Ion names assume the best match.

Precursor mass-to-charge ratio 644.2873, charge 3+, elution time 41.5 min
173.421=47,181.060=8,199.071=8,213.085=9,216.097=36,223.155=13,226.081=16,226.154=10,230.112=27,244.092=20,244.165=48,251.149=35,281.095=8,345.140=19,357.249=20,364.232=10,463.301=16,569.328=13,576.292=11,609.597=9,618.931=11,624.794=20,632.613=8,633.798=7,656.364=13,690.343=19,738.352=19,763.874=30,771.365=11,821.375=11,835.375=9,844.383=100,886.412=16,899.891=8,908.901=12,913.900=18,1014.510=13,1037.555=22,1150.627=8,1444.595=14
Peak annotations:
- 244.165: y2+ +PK
- 357.249: y3+ +L
- 569.328: y5+ +PD
- 656.364: y6+ +S
- 886.412: y8+ +DD
- 1014.510: y9+ +K
- 576.292: y10++ +H
- 633.798: y11++ +S(fo)
- 690.343: y12++ +L
- 763.874: y13++ +F
- 844.383: y14++ +C(cm)
- 908.901: y15++ +E
- 244.092: b2+ +NE
- 226.154: y2-H2O+
- 624.794: y11-H2O++
- 835.375: y14-H2O++
- 899.891: y15-H2O++
- 226.081: b2-H2O+
- 216.097: a2+
- 213.085: int. PD
Candidates:
* NEC(cm)FLS(fo)HKDDSPDLPK	90%
Modifications: carboxymethylation on C3 and formylation on S6
Calculated mass: 1929.8415 Da
Explained intensity: 57%
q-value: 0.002
Source protein: Albumin (ALB, P02769)
Residues: 123-138
Taxon: Bos taurus
Observed mass: 1929.840 Da
Residues the ladder does not order: P12-D13, P15-K16

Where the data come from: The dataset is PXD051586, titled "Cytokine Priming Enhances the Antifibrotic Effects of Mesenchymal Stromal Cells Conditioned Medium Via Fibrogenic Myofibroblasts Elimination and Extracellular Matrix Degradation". The sample was sourced from Homo sapiens. Recorded for this sample: strain: adipose-derived mesenchymal stromal cells; material: conditioned medium; treatment: none (resting); extract: proteins retained on 3 kDa filter. The digesting enzyme was trypsin. These spectra were measured on Orbitrap Fusion.